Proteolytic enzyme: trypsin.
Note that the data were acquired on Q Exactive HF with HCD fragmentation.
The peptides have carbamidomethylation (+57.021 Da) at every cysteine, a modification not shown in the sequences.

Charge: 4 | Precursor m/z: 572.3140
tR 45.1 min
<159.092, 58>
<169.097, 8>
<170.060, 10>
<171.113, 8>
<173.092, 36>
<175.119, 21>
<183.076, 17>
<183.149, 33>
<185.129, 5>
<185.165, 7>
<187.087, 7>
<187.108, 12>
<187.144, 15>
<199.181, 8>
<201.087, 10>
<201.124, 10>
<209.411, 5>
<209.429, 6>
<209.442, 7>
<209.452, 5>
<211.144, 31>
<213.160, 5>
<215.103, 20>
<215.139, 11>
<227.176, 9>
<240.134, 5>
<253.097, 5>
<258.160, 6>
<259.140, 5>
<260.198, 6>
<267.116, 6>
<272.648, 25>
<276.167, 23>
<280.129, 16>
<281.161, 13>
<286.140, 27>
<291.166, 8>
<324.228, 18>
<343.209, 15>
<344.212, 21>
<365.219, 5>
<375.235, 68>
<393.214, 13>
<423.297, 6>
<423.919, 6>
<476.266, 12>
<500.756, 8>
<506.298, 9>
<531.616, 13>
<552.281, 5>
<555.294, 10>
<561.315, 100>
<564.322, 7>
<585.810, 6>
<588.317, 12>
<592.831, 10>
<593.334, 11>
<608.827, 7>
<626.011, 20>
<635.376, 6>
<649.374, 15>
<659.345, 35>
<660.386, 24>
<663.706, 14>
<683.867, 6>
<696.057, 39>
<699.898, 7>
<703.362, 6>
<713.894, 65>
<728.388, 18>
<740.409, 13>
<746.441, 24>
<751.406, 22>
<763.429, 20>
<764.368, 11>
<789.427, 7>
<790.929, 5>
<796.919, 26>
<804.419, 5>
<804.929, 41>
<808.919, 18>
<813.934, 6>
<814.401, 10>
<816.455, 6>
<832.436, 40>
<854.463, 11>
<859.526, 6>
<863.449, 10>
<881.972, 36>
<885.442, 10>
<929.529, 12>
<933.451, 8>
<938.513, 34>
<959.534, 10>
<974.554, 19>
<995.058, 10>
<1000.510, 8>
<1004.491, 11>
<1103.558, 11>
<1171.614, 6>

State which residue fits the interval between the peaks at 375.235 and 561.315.
A difference of 186.080 is observed; it matches tryptophan (W), residue mass 186.079.

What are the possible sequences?
EAPLLVAHQRPDGLEVWVTR (99%)

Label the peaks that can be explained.
159.092  imm(W)
169.097  internal AP
171.113  internal VA
173.092  a2+
175.119  y1+
183.076  b2-H2O+
183.149  internal PL-CO
185.165  internal LV-CO
199.181  internal LL-CO
201.087  b2+
201.124  internal VT
211.144  internal PL
213.160  internal LV
227.176  internal LL
258.160  y2-H2O+
259.140  y2-NH3+
272.648  y4-NH3++
276.167  y2+
280.129  b3-H2O+
281.161  y4++
324.228  internal PLL
375.235  y3+
393.214  b4-H2O+
423.297  internal PLLV
506.298  b5-H2O+
531.616  y13+++
555.294  y14+++
561.315  y4+
588.317  y15+++
626.011  y16+++
660.386  y5+
663.706  y17+++
683.867  b13-H2O++
696.057  y18+++
728.388  y12++
740.409  b14-H2O++
789.427  y6+
796.919  y13++
804.929  b15-H2O++
813.934  b15++
832.436  y14++
854.463  b16-H2O++
881.972  y15++
938.513  y16++
959.534  b9+
995.058  y17++
1171.614  y10+
Probably co-isolated: VDAIFGLHVSSGIESGK, 3+, precursor 572.64. Ions: b2+ 215.103, b3+ 286.140, y3+ 291.166, y9+ 863.449, y10+ 1000.510